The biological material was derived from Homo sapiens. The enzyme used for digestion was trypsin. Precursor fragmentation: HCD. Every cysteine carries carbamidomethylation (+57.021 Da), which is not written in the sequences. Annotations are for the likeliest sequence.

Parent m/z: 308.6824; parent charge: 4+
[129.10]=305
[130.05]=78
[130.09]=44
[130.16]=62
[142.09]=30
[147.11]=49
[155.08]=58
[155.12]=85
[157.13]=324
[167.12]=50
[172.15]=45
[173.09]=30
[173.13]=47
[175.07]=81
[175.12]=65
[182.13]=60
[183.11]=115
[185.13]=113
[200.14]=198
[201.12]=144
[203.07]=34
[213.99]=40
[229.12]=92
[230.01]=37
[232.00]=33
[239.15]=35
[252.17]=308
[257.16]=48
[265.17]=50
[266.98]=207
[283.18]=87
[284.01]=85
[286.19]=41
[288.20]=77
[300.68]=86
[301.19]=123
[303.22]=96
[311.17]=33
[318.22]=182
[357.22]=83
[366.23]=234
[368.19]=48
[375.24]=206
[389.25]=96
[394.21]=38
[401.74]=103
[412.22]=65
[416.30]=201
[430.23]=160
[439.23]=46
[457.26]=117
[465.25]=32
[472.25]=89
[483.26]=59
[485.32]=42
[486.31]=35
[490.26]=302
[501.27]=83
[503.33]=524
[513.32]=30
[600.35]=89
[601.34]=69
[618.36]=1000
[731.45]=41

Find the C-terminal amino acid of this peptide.
Lysine (K).

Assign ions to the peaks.
y1-H2O 129.10 | y1-NH3 130.09 | b3-H2O++ 142.09 | y1 147.11 | internal AT-H2O 155.08 | internal AI-CO 157.13 | a2 172.15 | internal AT 173.09 | internal SL-CO 173.13 | internal DS-CO 175.07 | b2-H2O 182.13 | b2-NH3 183.11 | internal AI 185.13 | b2 200.14 | internal SL 201.12 | internal DS 203.07 | internal ID 229.12 | y4++ 252.17 | b3-H2O 283.18 | y2-NH3 286.19 | y5-H2O++ 300.68 | b3 301.19 | y2 303.22 | y6-H2O++ 357.22 | y6++ 366.23 | y7++ 401.74 | b4-H2O 412.22 | y3 416.30 | b4 430.23 | y8-H2O++ 457.26 | b9++ 465.25 | internal DSLR 472.25 | b5-H2O 483.26 | y4-H2O 485.32 | y4-NH3 486.31 | b5 501.27 | y4 503.33 | y5-H2O 600.35 | y5-NH3 601.34 | y5 618.36 | y6 731.45

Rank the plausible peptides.
KATEAIDSLRK
P(correct): 0.99
Next best: none in contention

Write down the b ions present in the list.
b2, b3, b4, b5 and b9.

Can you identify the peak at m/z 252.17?
Ion y4++ is the peak at m/z 252.17: the last 4 residues (SLRK), charge 2+.

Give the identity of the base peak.
m/z 618.36 is y5: the last 5 residues (DSLRK), charge 1+.